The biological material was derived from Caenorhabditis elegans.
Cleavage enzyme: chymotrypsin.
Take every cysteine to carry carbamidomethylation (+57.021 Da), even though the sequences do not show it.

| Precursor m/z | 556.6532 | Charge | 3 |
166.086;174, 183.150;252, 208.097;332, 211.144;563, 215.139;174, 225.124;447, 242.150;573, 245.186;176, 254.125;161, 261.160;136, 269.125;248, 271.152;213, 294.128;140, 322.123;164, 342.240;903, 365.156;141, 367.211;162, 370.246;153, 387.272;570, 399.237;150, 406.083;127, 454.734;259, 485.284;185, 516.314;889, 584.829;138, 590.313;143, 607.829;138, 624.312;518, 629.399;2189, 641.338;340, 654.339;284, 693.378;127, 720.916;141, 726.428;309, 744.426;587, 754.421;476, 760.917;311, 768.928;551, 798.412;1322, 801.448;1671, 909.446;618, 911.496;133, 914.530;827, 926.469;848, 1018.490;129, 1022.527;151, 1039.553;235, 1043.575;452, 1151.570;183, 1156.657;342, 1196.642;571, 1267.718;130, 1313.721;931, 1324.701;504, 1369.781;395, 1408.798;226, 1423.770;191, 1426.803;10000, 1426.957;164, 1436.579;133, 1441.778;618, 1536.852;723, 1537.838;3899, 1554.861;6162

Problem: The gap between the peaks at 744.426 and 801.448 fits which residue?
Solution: Between the peaks lies a gap of 57.022, matching glycine (G), for which the residue mass is 57.021.

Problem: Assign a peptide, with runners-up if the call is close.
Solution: IQGGRLEIGDIERVL
Confidence in the match: almost certain
Could also be: none close

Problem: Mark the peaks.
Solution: b2-NH3 at 225.124; b2 at 242.150; internal GGR at 271.152; y3-NH3 at 370.246; y3 at 387.272; internal RLE at 399.237; y4 at 516.314; y5 at 629.399; a7 at 726.428; y6 at 744.426; b7 at 754.421; b14++ at 768.928; y7 at 801.448; y8 at 914.530; b10-NH3 at 1022.527; b10 at 1039.553; y9 at 1043.575; y10 at 1156.657; y12 at 1369.781; y13-H2O at 1408.798; y13 at 1426.803; b14 at 1536.852; y14-NH3 at 1537.838; y14 at 1554.861

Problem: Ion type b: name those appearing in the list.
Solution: b2, b7, b10 and b14.

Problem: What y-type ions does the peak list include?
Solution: y3, y4, y5, y6, y7, y8, y9, y10, y12, y13 and y14.

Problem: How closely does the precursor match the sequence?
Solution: The theoretical m/z is 556.6528, which gives an error of +0.7 ppm.